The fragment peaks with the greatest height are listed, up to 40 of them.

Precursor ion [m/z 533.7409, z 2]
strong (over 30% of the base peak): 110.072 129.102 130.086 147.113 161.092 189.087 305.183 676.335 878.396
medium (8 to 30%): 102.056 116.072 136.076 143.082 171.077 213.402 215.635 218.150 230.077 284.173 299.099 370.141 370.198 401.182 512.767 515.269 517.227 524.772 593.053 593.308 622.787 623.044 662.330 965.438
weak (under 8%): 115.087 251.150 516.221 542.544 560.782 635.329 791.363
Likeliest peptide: TSSDPTCVEK - 99%
Modified residues: none
Elemental formula: C42H71N11O19S
Calculated monoisotopic mass: 1065.4648 Da
Precursor error: +2.3 ppm
Bond coverage: 4 of 9
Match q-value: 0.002
Protein's organism: Mus musculus
Observed mass: 1065.467 Da
Residues whose order the peaks leave open: T1-S2, P5-E9
Interpreted peaks: 129.102 is y1-H2O | 676.335 is y6 | 147.113 is y1 | 161.092 is a2 | 130.086 is y1-NH3 | 189.087 is b2 | 878.396 is y8 | 102.056 is imm. E | 171.077 is b2-H2O | 791.363 is y7

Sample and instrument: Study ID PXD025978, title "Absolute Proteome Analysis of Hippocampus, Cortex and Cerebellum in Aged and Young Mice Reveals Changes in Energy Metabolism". The sample was prepared from Mus musculus. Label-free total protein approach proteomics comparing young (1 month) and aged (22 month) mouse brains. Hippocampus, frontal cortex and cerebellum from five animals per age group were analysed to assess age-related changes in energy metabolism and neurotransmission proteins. Conditions of this sample: strain: C57BL/10J; extract: SDS lysate, MED FASP LysC and trypsin digest. Enzyme: trypsin. Instrument: Q Exactive HF (fragmentation by HCD).